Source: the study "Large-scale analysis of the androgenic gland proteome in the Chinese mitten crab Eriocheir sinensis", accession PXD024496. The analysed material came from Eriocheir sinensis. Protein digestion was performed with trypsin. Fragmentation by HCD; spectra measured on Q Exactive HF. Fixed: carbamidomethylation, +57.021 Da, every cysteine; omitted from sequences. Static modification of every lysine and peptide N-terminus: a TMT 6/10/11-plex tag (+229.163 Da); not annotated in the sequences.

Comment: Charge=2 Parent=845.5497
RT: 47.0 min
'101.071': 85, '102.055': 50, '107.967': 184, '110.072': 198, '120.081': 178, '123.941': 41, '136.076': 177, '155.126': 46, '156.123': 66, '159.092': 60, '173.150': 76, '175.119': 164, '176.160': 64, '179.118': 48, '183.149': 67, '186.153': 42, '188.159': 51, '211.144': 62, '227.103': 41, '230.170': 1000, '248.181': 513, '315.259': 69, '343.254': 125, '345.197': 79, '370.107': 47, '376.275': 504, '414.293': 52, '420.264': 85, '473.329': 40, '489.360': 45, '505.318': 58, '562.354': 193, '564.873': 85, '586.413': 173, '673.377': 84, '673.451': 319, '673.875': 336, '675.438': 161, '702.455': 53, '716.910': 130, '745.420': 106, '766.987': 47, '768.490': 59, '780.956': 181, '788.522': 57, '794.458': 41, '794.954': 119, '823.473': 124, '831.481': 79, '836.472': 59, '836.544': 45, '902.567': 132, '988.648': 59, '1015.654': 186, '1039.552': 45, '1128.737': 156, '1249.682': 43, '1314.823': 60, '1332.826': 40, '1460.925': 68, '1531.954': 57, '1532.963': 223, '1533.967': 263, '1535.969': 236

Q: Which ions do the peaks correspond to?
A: 159.09 [imm W] | 230.17 [intact tag] | 345.20 [b(1)] | 376.28 [y(1)] | 562.35 [y(2)] | 564.87 [b(6)++] | 673.45 [y(7)++] | 675.44 [y(3)] | 702.46 [b(2)] | 788.52 [y(4)] | 836.54 [parent-H2O++] | 902.57 [b(4)] | 1015.65 [b(5)] | 1128.74 [b(6)] | 1314.82 [b(7)]

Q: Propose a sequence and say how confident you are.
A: DKSLILWK (high)

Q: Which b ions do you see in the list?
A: b1, b2, b4, b5, b6 and b7.

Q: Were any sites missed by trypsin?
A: 1: after K2.

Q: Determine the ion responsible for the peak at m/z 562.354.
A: m/z 562.354: y(2), the last 2 residues (WK), charge 1+.

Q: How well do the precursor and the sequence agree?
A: Calculated m/z: 845.5472; error: +3.0 ppm.